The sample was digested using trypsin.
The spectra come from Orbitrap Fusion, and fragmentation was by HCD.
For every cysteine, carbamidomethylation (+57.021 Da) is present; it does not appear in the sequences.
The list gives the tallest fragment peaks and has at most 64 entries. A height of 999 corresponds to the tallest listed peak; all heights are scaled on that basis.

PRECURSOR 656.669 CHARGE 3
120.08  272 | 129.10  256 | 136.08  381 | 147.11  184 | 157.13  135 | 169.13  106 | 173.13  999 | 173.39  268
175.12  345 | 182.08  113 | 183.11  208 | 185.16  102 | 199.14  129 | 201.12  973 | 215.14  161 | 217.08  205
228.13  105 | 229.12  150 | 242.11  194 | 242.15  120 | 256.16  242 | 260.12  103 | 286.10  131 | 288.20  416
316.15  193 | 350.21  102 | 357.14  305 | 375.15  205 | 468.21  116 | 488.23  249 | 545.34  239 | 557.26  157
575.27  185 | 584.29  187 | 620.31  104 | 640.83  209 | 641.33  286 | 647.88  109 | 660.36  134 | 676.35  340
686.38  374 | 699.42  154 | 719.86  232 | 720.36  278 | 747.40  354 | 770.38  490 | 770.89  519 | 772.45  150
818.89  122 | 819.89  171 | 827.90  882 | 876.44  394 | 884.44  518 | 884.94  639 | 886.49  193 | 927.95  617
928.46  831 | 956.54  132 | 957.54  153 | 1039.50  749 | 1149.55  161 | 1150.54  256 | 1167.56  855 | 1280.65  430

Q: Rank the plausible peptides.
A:
1) ISIDTSAIQYESDKEIR | 99%

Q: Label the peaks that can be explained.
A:
136.08  imm Y
173.13  a2
175.12  y1
183.11  b2-H2O
201.12  b2
217.08  int DT
229.12  int ID
242.11  int TSA-H2O
242.15  int IQ
260.12  int TSA
288.20  y2
316.15  int SID
375.15  int DTSA
545.34  y4
575.27  y9-H2O++
584.29  y9++
640.83  y10++
641.33  y10++ isotope
660.36  y5
676.35  y11++
719.86  y12++
720.36  y12++ isotope
747.40  y6
770.38  y13++
770.89  y13++ isotope
818.89  y14-H2O++
827.90  y14++
876.44  y7
884.44  y15++
884.94  y15++ isotope
927.95  y16++
928.46  y16++ isotope
1039.50  y8
1149.55  y9-H2O
1150.54  y9-NH3
1167.56  y9
1280.65  y10

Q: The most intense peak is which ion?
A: That peak, m/z 173.13, is a2: the first 2 residues (IS), charge 1+, minus CO.

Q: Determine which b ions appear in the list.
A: b2.

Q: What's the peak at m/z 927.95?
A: The ion at m/z 927.95 is y16++, corresponding to the last 16 residues (SIDTSAIQYESDKEIR), charge 2+.

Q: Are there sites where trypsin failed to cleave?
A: Yes; the enzyme missed 1, after K14.